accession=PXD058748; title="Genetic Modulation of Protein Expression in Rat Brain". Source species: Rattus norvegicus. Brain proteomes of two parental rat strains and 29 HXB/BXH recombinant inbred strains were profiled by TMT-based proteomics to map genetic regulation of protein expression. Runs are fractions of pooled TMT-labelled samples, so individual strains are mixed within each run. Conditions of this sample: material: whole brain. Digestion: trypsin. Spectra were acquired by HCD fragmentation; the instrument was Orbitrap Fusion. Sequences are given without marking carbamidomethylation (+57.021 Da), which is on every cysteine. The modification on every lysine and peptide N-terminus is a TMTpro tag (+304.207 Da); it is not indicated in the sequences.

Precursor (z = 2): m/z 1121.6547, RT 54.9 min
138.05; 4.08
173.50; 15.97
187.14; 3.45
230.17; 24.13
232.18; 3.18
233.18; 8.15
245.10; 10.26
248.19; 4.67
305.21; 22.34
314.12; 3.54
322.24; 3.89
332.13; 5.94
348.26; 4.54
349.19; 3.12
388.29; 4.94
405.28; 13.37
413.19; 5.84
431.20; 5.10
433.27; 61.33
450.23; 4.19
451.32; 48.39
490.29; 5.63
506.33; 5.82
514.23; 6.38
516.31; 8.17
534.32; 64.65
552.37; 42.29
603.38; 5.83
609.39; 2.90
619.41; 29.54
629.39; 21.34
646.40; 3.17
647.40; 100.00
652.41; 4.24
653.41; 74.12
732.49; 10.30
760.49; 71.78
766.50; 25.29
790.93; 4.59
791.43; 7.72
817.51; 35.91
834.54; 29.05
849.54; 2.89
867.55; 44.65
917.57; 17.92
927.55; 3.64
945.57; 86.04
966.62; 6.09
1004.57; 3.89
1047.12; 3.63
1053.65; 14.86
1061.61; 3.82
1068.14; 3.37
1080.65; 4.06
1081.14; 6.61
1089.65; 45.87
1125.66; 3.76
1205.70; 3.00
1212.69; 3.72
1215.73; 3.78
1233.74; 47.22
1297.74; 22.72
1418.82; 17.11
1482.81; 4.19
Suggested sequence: QTIIGQPM(+15.99)SVTITTK
Assignment confidence: 99%
Could also be: none
Formula: C86[13C]14H174N20[15N]4O30S | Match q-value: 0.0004 | Source protein: Tripartite motif-containing protein 2 (Trim2, D3ZQG6) | Protein positions: 337-351 | Species: Rattus norvegicus
Fragment matches:
138.05; 4.08 unassigned
173.50; 15.97 unassigned
187.14; 3.45 unassigned
230.17; 24.13 unassigned
232.18; 3.18 unassigned
233.18; 8.15 unassigned
245.10; 10.26 internal PM(+15.99)
248.19; 4.67 unassigned
305.21; 22.34 whole tag
314.12; 3.54 internal PM(+15.99)S-H2O
322.24; 3.89 unassigned
332.13; 5.94 internal PM(+15.99)S
348.26; 4.54 unassigned
349.19; 3.12 unassigned
388.29; 4.94 unassigned
405.28; 13.37 a1
413.19; 5.84 unassigned
431.20; 5.10 internal PM(+15.99)SV
433.27; 61.33 b1
450.23; 4.19 unassigned
451.32; 48.39 y1
490.29; 5.63 unassigned
506.33; 5.82 a2
514.23; 6.38 unassigned
516.31; 8.17 b2-H2O
534.32; 64.65 b2
552.37; 42.29 y2
603.38; 5.83 unassigned
609.39; 2.90 unassigned
619.41; 29.54 a3
629.39; 21.34 b3-H2O
646.40; 3.17 unassigned
647.40; 100.00 b3
652.41; 4.24 unassigned
653.41; 74.12 y3
732.49; 10.30 a4
760.49; 71.78 b4
766.50; 25.29 y4
790.93; 4.59 unassigned
791.43; 7.72 unassigned
817.51; 35.91 b5
834.54; 29.05 unassigned
849.54; 2.89 y5-H2O
867.55; 44.65 y5
917.57; 17.92 a6
927.55; 3.64 b6-H2O
945.57; 86.04 b6
966.62; 6.09 y6
1004.57; 3.89 unassigned
1047.12; 3.63 unassigned
1053.65; 14.86 y7
1061.61; 3.82 unassigned
1068.14; 3.37 unassigned
1080.65; 4.06 unassigned
1081.14; 6.61 unassigned
1089.65; 45.87 p-CH4SO++
1125.66; 3.76 b8-CH4SO
1205.70; 3.00 unassigned
1212.69; 3.72 b9-CH4SO
1215.73; 3.78 unassigned
1233.74; 47.22 y9-CH4SO
1297.74; 22.72 y9
1418.82; 17.11 y11-CH4SO
1482.81; 4.19 y11